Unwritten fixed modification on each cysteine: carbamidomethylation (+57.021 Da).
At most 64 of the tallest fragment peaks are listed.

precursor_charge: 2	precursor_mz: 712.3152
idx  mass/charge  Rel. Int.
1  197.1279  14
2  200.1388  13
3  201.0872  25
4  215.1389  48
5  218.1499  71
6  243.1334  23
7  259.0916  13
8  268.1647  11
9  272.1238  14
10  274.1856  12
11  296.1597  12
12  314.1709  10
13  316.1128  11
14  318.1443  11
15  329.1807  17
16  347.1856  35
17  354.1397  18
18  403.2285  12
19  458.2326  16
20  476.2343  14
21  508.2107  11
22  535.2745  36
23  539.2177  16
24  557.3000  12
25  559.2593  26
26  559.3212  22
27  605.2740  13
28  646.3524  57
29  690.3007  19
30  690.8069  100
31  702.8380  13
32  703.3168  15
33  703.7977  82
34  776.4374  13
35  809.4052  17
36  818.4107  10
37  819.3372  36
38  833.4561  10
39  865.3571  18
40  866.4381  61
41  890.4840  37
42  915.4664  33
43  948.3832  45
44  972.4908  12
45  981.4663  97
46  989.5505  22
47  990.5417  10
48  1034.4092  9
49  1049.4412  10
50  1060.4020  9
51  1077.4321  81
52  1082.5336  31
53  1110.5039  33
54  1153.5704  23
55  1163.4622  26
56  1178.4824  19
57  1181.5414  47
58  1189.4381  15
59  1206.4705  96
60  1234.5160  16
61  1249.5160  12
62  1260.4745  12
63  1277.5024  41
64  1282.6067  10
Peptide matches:
1. (+43.01)-FRPDMEEEEAK (prob. 99%)
Molecular formula: C59H90N16O23S
Monoisotopic mass: 1422.6085 Da
Error: +5.1 ppm
Matched intensity: 40%
Protein's organism: Homo sapiens
Precursor neutral mass: 1422.616 Da
Order taken from the database: F1-R2, P3-D4
Peak annotations:
y2-H2O	200.1388
y2	218.1499
y3-H2O	329.1807
b2	347.1856
y4	476.2343
b8 2+	539.2177
b4	559.2593
y5	605.2740
b5	690.3007
p-NH3 2+	703.7977
b6	819.3372
y7	865.3571
b7	948.3832
b8-NH3	1060.4020
b8	1077.4321
a9	1178.4824
b9-NH3	1189.4381
b9	1206.4705
a10	1249.5160
b10-NH3	1260.4745
b10	1277.5024

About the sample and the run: Sampled organism(s): Homo sapiens. Sample details: material: cell lysate tryptic digest; method: 1D RP UHPLC-MS/MS, 180 min gradient. Peptides were produced with trypsin as the protease. Fragmentation used: HCD.